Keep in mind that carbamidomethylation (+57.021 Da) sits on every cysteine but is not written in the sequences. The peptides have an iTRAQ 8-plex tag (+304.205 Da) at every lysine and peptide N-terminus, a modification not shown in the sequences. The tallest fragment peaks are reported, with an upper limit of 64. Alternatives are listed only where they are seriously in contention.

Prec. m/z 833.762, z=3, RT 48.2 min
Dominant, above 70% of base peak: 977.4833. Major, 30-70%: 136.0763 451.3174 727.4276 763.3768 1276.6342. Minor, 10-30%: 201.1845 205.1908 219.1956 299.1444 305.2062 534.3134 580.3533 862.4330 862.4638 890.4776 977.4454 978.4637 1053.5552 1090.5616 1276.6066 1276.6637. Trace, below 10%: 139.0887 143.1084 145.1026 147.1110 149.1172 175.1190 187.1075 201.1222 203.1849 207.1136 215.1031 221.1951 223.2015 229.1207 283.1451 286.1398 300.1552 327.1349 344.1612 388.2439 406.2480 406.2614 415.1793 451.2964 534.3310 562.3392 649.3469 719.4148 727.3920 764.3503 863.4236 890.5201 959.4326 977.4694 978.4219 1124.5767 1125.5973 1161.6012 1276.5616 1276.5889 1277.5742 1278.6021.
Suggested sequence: TQNDVDIADVAYYFEK
Probability correct: 0.99
Elemental formula: C99[13C]14H171N25[15N]2O36; Intensity explained: 56%; Bond coverage: 14 of 15; Protein: Epithelial cell adhesion molecule (EPCAM, A0ABI7X5K1); Position in protein: 203-218; Neutral mass: 2498.264 Da; Residues the ladder does not order: N3-D4
Marked peaks:
- immonium Y, 136.0763
- DV-CO internal, 187.1075
- DV internal, 215.1031
- ADV internal, 286.1398
- DIA internal, 300.1552
- YY internal, 327.1349
- b1+, 406.2614
- DIAD internal, 415.1793
- y1+, 451.3174
- b2+, 534.3134
- y2-H2O+, 562.3392
- y2+, 580.3533
- y3+, 727.4276
- b4+, 763.3768
- b5+, 862.4638
- y4+, 890.4776
- b6+, 977.4833
- y5+, 1053.5552
- b7+, 1090.5616
- y6+, 1124.5767
- b8+, 1161.6012
- b9+, 1276.6342

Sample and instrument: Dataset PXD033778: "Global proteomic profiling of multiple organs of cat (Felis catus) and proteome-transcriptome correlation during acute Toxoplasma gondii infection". In terms of species, the sample is from Felis catus. Recorded for this sample: time: 7 days post-infection. Peptides were generated by digestion with trypsin. Instrument of acquisition: TripleTOF 5600.